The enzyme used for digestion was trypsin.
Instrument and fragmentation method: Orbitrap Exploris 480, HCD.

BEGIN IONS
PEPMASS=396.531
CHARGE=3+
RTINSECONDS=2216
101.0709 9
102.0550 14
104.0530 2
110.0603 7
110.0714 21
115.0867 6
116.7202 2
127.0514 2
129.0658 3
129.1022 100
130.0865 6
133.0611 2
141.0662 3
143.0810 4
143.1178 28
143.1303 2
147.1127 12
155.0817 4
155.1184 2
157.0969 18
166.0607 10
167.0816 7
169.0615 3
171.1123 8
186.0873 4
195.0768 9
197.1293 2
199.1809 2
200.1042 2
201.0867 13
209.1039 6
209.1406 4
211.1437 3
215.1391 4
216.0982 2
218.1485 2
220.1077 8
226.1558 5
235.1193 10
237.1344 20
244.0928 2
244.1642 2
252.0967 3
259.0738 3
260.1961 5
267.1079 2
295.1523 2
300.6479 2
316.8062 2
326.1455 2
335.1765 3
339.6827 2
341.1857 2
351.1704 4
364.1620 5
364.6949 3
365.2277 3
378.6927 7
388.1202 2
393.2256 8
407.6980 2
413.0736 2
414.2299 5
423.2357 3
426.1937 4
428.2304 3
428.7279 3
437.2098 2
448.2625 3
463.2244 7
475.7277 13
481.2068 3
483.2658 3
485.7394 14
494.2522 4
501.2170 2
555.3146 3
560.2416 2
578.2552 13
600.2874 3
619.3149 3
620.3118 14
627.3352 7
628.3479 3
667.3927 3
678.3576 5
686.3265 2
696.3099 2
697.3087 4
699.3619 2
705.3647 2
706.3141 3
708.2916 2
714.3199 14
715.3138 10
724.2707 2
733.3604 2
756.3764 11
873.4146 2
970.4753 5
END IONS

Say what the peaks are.
129.10,a2
110.07,immonium H
157.10,b2
485.74,b9(2+)
102.06,immonium E
578.26,internal PHEVD
201.09,y2-NH3
756.38,b7
101.07,immonium Q
393.23,b4
378.69,b7(2+)
627.34,b6
364.16,internal PHE
970.48,b9
481.21,internal HEVD
365.23,a4
706.31,internal PHEVDQ
428.73,b8(2+) iso1
428.23,b8(2+)
501.22,internal HPHE
200.10,y2-H2O

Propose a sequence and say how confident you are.
GVVHPHEVDQA
Estimated confidence: 98%

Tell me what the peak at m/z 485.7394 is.
What appears at m/z 485.7394 is b9(2+), namely the first 9 residues (GVVHPHEVD), charge 2+.

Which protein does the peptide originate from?
Fucose operon protein (fucU2, Q1MLZ1, Rhizobium johnstonii), residues 138 to 148; number of other genes with the same peptide: 1.

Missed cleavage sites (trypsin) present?
Missed sites: 0.

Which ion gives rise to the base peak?
At m/z 129.1022 the ion is a2, which denotes the first 2 residues (GV), charge 1+, minus CO.